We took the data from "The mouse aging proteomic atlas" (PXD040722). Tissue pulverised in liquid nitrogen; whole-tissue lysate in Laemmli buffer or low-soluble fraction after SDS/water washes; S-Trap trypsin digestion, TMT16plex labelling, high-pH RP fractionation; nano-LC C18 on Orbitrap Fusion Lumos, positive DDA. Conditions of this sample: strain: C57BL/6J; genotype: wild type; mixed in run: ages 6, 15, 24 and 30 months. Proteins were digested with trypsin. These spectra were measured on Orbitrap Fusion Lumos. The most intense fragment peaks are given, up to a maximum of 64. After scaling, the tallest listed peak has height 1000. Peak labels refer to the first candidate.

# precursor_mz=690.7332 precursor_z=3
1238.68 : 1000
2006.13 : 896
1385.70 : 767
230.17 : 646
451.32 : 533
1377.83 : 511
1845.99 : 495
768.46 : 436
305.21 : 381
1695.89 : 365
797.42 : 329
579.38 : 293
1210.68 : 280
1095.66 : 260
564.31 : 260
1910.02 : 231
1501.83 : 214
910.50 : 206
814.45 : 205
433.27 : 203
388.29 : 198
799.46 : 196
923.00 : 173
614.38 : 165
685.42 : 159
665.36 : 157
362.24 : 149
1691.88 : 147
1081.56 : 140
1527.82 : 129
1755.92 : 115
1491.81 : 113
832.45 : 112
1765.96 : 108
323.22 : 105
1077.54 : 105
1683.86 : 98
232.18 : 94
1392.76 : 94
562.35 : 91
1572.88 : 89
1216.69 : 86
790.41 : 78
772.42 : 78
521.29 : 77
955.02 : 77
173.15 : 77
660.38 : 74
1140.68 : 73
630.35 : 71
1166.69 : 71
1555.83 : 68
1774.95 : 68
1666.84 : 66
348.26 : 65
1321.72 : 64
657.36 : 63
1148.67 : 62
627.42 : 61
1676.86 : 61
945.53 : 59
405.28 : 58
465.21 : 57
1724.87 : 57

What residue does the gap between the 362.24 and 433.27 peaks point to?
A residue mass of 71.04, that of alanine (A), matches the observed gap of 71.03.

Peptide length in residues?
Residues: 11.

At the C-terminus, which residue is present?
Lysine, symbol K.

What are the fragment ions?
| m/z | ion |
|---|---|
| 451.32 | y(1) +K[TMTpro] |
| 579.38 | y(2) +Q |
| 1377.83 | y(7) |
| 362.24 | b(1) +[TMTpro]-G |
| 433.27 | b(2) +A |
| 564.31 | b(3) +M |
| 790.41 | b(5) +EP |
| 660.38 | b(7)^2+ +PK[TMTpro] |
| 1491.81 | b(9) +GN[Deamidated] |
| 562.35 | y(2)-NH3 |
| 1166.69 | y(5)-NH3 |
| 405.28 | a(2) |
| 305.21 | intact tag |

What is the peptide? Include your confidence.
[TMTpro]-GAMEPPK[TMTpro]GN[Deamidated]QK[TMTpro]
Assignment confidence: near certain, 98%

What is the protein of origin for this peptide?
Myomesin-1 (Myom1, Q62234), residues 1655 to 1665.

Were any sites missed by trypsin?
1 missed, following K7.